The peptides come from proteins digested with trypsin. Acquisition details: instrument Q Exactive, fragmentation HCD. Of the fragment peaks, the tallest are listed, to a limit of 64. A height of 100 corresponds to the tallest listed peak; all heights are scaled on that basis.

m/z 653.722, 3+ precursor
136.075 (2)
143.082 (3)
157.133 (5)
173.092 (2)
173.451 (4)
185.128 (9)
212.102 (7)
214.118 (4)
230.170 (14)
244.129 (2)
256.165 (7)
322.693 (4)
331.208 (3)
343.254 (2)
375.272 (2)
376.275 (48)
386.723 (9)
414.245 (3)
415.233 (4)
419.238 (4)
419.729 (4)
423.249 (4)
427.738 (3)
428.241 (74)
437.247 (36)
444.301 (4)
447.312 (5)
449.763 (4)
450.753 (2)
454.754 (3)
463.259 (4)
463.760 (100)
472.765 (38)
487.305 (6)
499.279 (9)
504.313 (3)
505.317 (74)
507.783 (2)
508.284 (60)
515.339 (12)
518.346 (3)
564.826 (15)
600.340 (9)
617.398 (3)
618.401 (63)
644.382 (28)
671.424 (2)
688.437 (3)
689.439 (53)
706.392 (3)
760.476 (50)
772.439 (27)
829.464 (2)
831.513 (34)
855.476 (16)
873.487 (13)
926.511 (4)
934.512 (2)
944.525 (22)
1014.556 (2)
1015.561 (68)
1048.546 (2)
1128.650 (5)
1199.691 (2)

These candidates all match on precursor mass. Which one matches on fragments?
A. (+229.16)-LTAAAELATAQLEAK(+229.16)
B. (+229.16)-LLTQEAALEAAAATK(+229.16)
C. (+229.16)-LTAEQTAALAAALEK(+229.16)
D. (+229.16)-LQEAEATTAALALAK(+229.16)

Answer: C ((+229.16)-LTAEQTAALAAALEK(+229.16)).

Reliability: confident, 99%
Peak identities: 143.082: internal AA; 157.133: internal AL-CO; 173.092: internal TA; 185.128: internal AL; 214.118: internal AAA; 230.170: cleaved tag; 244.129: internal TAA; 256.165: internal AAL; 343.254: b1; 376.275: y1; 444.301: b2; 487.305: y2-H2O; 505.317: y2; 515.339: b3; 618.401: y3; 644.382: b4; 671.424: y4-H2O; 689.439: y4; 760.476: y5; 772.439: b5; 831.513: y6; 855.476: b6-H2O; 873.487: b6; 926.511: b7-H2O; 944.525: b7; 1015.561: b8; 1128.650: b9; 1199.691: b10